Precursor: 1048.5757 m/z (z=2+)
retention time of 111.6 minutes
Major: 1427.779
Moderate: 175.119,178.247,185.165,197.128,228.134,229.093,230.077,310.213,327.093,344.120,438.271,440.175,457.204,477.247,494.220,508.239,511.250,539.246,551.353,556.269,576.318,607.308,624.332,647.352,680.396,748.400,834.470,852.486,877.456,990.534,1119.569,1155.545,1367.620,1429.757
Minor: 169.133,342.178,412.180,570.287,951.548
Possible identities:
1) VLDNNIPVIQLETAVGAAMK | very likely
Modifications: none | Molecular formula: C92H158N24O29S | Monoisotopic mass: 2095.1347 Da | Mass error: +1.0 ppm | Measured neutral mass: 2095.137 Da | Stretches of unproven order: V1-N5, P7-Q10, G16-K20
Assigned peaks:
| m/z | ion |
|---|---|
| 185.165 | a2 |
| 228.134 | internal AVG |
| 310.213 | internal IPV |
| 342.178 | internal NNI |
| 344.120 | internal DNN |
| 438.271 | internal PVIQ |
| 457.204 | internal LDNN |
| 477.247 | y5 |
| 539.246 | b5-NH3 |
| 551.353 | internal PVIQL |
| 556.269 | b5 |
| 576.318 | y6 |
| 647.352 | y7 |
| 680.396 | internal PVIQLE |
| 748.400 | y8 |
| 877.456 | y9 |
| 990.534 | y10 |
| 1427.779 | y14 |

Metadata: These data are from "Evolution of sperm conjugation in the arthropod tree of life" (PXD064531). Recorded for this sample: organism: Cuerna striata; material: spermatostyles (pooled from several males); extract: SDS-PAGE gel slice, in-gel tryptic digest; fraction: gel slice 3. Protease: trypsin. The peptides were measured on Orbitrap Fusion Lumos.